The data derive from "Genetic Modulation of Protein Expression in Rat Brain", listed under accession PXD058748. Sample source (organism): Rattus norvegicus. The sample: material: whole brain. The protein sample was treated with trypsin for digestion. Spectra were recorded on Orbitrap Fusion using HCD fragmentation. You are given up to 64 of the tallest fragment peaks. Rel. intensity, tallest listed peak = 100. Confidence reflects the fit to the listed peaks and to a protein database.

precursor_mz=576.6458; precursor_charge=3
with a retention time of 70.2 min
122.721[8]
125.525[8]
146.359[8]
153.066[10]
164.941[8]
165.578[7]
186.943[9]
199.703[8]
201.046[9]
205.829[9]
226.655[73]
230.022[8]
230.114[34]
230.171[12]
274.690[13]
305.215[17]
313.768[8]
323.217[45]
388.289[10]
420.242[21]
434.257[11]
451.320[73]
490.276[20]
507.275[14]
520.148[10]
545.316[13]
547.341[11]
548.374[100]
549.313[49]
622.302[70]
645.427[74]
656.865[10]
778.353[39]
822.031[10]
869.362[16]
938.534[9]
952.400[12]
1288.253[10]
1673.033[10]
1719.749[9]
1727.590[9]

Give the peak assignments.
y2++: 274.690
whole tag: 305.215
y3++: 323.217
b1+: 420.242
y1+: 451.320
b2+: 507.275
y2+: 548.374
b3+: 622.302
y3+: 645.427
b5+: 869.362
b6-H2O+: 952.400

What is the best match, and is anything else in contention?
(tmtpro)-DSDSC(cam)TIPPK(tmtpro)
Certainty: firm
Lower-ranked matches: -